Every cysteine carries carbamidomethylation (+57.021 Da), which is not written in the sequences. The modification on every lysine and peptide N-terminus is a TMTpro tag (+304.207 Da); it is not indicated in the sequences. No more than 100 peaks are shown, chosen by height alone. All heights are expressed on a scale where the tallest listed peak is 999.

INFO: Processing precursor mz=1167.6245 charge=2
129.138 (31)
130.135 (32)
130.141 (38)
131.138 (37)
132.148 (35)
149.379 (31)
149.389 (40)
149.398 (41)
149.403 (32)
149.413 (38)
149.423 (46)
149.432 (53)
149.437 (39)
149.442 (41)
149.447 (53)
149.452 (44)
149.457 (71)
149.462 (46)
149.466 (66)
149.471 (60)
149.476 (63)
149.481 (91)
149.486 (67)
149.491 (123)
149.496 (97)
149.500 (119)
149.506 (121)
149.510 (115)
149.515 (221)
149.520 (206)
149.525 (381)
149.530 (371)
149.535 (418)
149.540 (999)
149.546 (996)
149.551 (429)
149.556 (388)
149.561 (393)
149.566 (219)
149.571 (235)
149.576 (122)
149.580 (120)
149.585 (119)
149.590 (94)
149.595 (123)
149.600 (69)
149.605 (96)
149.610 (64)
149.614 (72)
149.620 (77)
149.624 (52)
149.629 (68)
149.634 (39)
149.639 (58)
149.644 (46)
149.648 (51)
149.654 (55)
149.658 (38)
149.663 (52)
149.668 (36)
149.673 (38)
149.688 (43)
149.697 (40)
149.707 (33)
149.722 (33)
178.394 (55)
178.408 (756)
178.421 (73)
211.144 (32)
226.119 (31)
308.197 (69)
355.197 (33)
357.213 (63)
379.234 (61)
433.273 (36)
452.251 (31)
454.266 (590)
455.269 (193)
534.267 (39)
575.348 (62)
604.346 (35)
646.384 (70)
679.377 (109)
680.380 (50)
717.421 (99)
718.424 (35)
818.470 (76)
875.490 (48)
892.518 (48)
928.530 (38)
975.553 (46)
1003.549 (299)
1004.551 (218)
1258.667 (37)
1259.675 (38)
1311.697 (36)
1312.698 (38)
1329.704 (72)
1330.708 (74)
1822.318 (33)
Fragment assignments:
y4	357.213
y5	454.266
y8	679.377
b2	433.273
b4	575.348
b5	646.384
b6	717.421
b7	818.470
b8	875.490
b9	1003.549
b12	1258.667
b13	1329.704
b13-H2O	1311.697
a9	975.553
tag reporter	129.138
tag reporter	130.135
tag reporter	130.141
tag reporter	131.138
tag reporter	132.148
y5 isotope	455.269
y8 isotope	680.380
b6 isotope	718.424
b9 isotope	1004.551
b12 isotope	1259.675
b13-H2O isotope	1312.698
b13 isotope	1330.708
Top candidate: GAAAAATGQPGTAPAGTPGAPPLAG, fair, 65%
Measured neutral mass: 2333.234 Da

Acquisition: The analysed material came from Homo sapiens. The sample: strain: HCT116; material: cell lysate; extract: soluble fraction after 48-58 °C heat gradient; multiplexed treatments: water control, O-acetyl-ADP-ribose, ADP-ribose, nicotinamide, NAD, AMP (1 mM each). Peptides were generated by digestion with trypsin. Data were collected with HCD fragmentation on Orbitrap Fusion Lumos.